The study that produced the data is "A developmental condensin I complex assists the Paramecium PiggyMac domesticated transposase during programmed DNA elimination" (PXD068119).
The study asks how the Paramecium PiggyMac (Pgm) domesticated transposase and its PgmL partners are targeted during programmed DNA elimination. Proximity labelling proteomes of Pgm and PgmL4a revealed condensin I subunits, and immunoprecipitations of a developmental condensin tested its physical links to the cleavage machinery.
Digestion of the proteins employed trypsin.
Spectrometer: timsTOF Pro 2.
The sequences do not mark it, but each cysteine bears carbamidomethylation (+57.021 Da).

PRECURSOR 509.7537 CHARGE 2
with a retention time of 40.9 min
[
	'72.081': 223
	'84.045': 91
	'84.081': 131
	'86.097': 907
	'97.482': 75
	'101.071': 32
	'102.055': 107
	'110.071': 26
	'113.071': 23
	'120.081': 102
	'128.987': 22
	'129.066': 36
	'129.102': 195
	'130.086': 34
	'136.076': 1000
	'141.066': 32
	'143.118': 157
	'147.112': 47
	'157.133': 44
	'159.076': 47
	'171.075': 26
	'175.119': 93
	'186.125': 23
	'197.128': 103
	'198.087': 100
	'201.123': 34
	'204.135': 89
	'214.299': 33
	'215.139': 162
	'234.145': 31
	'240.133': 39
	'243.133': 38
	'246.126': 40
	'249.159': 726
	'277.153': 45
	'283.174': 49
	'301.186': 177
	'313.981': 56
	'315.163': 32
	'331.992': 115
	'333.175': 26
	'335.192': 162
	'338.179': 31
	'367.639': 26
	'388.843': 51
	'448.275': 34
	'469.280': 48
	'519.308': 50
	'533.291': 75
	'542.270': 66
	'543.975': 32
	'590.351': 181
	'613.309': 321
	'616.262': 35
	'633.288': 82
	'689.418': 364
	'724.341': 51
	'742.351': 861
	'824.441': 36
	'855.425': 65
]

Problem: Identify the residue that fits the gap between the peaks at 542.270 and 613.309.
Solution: The observed gap, 71.039, agrees with the residue mass of alanine (A), 71.037.

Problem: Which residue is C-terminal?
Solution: Arginine, R.

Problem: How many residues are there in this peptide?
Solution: Peptide length = 8 residues.

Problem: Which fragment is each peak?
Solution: 136.076 = Imm-Y, 86.097 = Imm-L/I, 742.351 = y6+, 249.159 = a2+, 613.309 = y5+, 215.139 = int(IE-CO), 102.055 = Imm-E, 120.081 = Imm-F, 175.119 = y1+, 84.045 = Imm-E-H2O, 542.270 = y4+, 855.425 = y7+, 724.341 = y6-H2O+, 277.153 = b2+, 243.133 = int(IE), 129.066 = int(AG), 101.071 = int(AG-CO), 338.179 = y2+

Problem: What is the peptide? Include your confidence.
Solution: YIEAGFYR 0.99
Probable co-eluting peptide: GTGIVAAITSK, 2+, precursor 509.30. Ions: 147.112 = y1+, 159.076 = b2+, 234.145 = y2+, 335.192 = y3+, 448.275 = y4+, 519.308 = y5+, 590.351 = y6+, 689.418 = y7+